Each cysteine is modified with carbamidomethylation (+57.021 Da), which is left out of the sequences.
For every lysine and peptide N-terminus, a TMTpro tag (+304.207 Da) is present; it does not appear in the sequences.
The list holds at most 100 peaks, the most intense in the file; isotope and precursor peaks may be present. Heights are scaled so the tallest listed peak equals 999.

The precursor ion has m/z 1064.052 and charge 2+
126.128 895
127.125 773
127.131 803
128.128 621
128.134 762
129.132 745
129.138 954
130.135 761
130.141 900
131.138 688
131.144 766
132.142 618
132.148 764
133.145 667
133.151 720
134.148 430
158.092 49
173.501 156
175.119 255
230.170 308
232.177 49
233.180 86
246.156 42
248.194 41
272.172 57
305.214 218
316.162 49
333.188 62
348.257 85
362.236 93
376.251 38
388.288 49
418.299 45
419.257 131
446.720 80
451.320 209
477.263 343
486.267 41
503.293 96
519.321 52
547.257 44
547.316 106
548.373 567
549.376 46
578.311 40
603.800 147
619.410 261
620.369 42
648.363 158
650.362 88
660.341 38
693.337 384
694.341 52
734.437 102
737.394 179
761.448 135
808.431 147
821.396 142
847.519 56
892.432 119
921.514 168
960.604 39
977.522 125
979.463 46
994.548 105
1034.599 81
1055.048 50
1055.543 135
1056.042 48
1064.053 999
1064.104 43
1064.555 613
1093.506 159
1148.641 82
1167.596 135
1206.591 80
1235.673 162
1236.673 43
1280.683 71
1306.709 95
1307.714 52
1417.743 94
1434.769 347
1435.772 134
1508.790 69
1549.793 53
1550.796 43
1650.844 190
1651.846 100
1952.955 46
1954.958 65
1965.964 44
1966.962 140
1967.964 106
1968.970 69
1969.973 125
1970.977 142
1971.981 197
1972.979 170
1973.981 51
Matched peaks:
| m/z | ion |
|---|---|
| 126.13 | tag reporter |
| 127.13 | tag reporter |
| 127.13 | tag reporter |
| 128.13 | tag reporter |
| 128.13 | tag reporter |
| 129.13 | tag reporter |
| 129.14 | tag reporter |
| 130.14 | tag reporter |
| 130.14 | tag reporter |
| 131.14 | tag reporter |
| 131.14 | tag reporter |
| 132.14 | tag reporter |
| 132.15 | tag reporter |
| 133.15 | tag reporter |
| 133.15 | tag reporter |
| 134.15 | tag reporter |
| 158.09 | y1-NH3 |
| 175.12 | y1 |
| 246.16 | y2 |
| 305.21 | intact tag |
| 316.16 | y3-NH3 |
| 333.19 | y3 |
| 362.24 | b1 |
| 477.26 | b2 |
| 486.27 | y5-NH3 |
| 503.29 | y5 |
| 578.31 | b3 |
| 650.36 | y6 |
| 693.34 | b4 |
| 694.34 | b4 isotope |
| 737.39 | y7 |
| 808.43 | y8 |
| 821.40 | b5 |
| 892.43 | b6 |
| 921.51 | y9 |
| 979.46 | b7 |
| 1034.60 | y10 |
| 1055.05 | parent-H2O^2 |
| 1055.54 | parent-NH3^2 |
| 1056.04 | parent-NH3^2 isotope |
| 1064.05 | parent^2 |
| 1064.56 | parent^2 isotope |
| 1093.51 | b8 |
| 1148.64 | y11 |
| 1206.59 | b9 |
| 1235.67 | y12 |
| 1236.67 | y12 isotope |
| 1306.71 | y13 |
| 1307.71 | y13 isotope |
| 1417.74 | y14-NH3 |
| 1434.77 | y14 |
| 1435.77 | y14 isotope |
| 1549.79 | y15 |
| 1550.80 | y15 isotope |
| 1650.84 | y16 |
| 1651.85 | y16 isotope |
Proposed sequence: GDTDQASNILASFGLSAR (0.99)
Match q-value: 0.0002; Observed mass: 2126.089 Da; Order taken from the database: G14-L15

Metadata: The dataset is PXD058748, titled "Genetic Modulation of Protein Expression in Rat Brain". Species sampled: Rattus norvegicus. Conditions of this sample: material: whole brain. The digestion used trypsin. Spectra were acquired by HCD fragmentation; the instrument was Orbitrap Fusion.